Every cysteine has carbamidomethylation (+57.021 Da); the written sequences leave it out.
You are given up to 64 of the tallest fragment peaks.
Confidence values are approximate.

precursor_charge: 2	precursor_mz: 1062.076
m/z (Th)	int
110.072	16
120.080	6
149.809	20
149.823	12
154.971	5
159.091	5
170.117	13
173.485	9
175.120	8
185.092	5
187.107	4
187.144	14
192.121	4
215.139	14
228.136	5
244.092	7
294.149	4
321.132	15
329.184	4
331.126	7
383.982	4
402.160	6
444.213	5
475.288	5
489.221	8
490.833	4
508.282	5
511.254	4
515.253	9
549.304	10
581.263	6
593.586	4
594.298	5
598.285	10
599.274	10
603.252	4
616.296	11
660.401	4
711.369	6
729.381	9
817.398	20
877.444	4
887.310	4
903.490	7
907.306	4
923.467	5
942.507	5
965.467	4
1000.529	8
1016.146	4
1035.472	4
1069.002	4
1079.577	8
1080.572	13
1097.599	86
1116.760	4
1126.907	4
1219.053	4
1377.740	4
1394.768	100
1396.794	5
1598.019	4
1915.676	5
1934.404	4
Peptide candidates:
1. TLASENIPSLPPGGELASK(hib)R	outside chance, 35%
Labelled peaks: y1 = 175.120; int. PS = 185.092; a2 = 187.144; b2 = 215.139; int. NI = 228.136; int. EN = 244.092; int. SEN = 331.126; int. SENI = 444.213; y10^2 = 549.304; b6-H2O = 598.285; b6-NH3 = 599.274; b6 = 616.296; y5 = 660.401; b7-H2O = 711.369; b7 = 729.381; y8 = 903.490; y10-H2O = 1079.577; y10-NH3 = 1080.572; y10 = 1097.599; y13-NH3 = 1377.740; y13 = 1394.768

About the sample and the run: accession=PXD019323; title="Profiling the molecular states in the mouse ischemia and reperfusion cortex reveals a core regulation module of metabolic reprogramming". The sample was prepared from Mus musculus. Cleaved with trypsin. The mass spectrometer used was Q Exactive Plus, with HCD as the fragmentation method.